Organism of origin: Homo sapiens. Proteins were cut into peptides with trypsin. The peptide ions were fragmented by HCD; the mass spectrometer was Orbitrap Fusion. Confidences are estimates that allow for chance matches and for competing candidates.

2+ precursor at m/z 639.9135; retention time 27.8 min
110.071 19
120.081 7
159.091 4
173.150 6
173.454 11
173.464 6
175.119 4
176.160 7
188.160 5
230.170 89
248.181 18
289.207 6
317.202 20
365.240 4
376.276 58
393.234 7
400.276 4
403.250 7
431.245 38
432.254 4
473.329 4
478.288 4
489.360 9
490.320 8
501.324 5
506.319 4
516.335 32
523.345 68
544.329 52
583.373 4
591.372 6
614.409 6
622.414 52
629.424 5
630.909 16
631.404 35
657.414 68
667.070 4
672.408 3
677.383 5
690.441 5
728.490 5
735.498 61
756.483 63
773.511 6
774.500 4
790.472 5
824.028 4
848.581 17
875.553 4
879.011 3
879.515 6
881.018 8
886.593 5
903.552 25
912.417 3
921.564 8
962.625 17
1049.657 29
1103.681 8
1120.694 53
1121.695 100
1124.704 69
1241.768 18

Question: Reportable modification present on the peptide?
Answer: Yep: a TMT 6/10/11-plex tag on the N-terminus and a TMT 6/10/11-plex tag on K7.

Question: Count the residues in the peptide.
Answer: It has 7 residues.

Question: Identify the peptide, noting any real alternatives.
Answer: (tmt)-SNILVFK(tmt)
Estimated confidence: almost certain
Runners-up: -

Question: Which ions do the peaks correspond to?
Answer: y1 = 376.276 | y2 = 523.345 | y3 = 622.414 | y4 = 735.498 | y5 = 848.581 | y6 = 962.625 | b1 = 317.202 | b2 = 431.245 | b3 = 544.329 | b4 = 657.414 | b5 = 756.483 | b6 = 903.552 | y2-NH3 = 506.319 | a1 = 289.207 | a2 = 403.250 | a3 = 516.335 | a5 = 728.490 | a6 = 875.553 | precursor-H2O^2 = 630.909 | precursor-NH3^2 = 631.404 | F immonium = 120.081 | intact tag = 230.170

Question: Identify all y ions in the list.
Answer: y1, y2, y3, y4, y5 and y6.

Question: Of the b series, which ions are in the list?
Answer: b1, b2, b3, b4, b5 and b6.

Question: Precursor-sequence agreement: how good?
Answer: Error +0.9 ppm vs. calculated m/z 639.9129.

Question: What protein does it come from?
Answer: Heat shock 70 kDa protein 14 (HSPA14, Q0VDF9), residues 191 to 197.